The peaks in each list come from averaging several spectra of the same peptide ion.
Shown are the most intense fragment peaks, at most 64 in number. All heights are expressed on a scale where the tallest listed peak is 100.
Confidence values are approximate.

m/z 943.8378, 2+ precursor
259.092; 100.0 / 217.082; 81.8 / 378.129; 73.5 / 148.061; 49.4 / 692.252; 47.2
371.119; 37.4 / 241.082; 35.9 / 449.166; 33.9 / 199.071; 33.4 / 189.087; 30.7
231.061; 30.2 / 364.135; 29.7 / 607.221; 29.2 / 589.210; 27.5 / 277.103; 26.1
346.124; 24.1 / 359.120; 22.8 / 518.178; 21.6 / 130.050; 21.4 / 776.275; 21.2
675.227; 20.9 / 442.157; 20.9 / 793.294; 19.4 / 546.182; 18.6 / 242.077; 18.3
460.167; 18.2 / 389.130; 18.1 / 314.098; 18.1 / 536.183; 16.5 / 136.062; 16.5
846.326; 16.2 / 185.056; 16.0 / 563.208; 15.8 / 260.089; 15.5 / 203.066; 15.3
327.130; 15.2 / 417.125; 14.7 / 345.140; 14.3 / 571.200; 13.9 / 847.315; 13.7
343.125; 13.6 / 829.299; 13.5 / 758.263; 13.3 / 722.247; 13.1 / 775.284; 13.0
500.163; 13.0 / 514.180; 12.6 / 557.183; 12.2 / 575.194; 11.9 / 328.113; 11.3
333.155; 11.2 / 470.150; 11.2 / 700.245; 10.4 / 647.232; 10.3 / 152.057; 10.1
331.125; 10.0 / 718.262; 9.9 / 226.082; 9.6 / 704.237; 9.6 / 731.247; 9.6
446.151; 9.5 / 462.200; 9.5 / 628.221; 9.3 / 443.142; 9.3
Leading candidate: DDFANETADDADAGDSEE [confident]
Molecular formula: C73H103N19O40
Share of listed intensity explained: 71%
Backbone bonds with an ion: 12 of 17
Residues whose order the peaks leave open: A8-A11, G14-D15
Ions assigned:
259.092  y2-H2O
217.082  int. SE
378.129  b3
148.061  y1
692.252  b6
449.166  b4
199.071  int. SE-H2O
189.087  int. SE-CO
231.061  b2
364.135  y3
607.221  y6
589.210  y6-H2O
277.103  y2
346.124  y3-H2O
359.120  int. DAGD
130.050  y1-H2O
776.275  b7-NH3
675.227  b6-NH3
793.294  b7
546.182  b5-NH3
242.077  int. GDS-H2O
389.130  int. GDSE
536.183  y5
846.326  b8-H2O
563.208  b5
260.089  int. GDS
203.066  a2
327.130  int. NET-H2O
417.125  int. DDAD
345.140  int. NET
847.315  b8-NH3
722.247  y7
775.284  b7-H2O
333.155  int. FAN
331.125  int. AGDS
704.237  y7-H2O
462.200  int. FANE

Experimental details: Source species: Escherichia coli. Tandem mass spectra were obtained by HCD.